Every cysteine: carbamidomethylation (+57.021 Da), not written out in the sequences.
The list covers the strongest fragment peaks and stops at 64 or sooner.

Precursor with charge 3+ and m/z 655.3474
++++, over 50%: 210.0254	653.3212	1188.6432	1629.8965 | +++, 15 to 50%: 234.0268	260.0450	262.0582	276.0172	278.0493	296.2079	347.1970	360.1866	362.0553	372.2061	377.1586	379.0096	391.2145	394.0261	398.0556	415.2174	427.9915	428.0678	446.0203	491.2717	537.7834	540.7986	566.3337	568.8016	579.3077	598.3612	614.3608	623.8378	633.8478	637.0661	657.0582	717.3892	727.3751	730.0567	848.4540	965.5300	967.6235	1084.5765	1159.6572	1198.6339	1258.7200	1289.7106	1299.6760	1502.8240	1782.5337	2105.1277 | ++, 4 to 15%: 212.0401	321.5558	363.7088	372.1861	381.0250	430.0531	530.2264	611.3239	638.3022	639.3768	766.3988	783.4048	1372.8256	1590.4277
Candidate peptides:
* KEILNQMLNNLYDSIR - 90%
Mods: none
Formula: C85H142N24O27S
Share of listed intensity explained: 12%
Bond coverage: 5 of 15
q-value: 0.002
Protein match: Ribonuclease P protein component, mitochondrial (RPM2, Q02773)
Residues: 1059-1074
Organism: Saccharomyces cerevisiae
Neutral mass: 1963.020 Da
Residues whose order the peaks leave open: K1-N5, M7-N9, Y12-R16
Ion assignments: 653.3212 y5, 766.3988 y6 +L, 598.3612 b5, 363.7088 b6^2 +Q, 1084.5765 b9 +MLN, 1198.6339 b10 +N

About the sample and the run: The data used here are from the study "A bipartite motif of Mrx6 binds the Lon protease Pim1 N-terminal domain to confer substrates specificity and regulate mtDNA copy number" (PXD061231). The sample derives from Saccharomyces cerevisiae. Sample details: material: mitochondria. Proteins were digested with trypsin. The mass spectrometer was impact II. Multiply charged fragments may be listed at their singly charged m/z, since the data were charge-deconvoluted.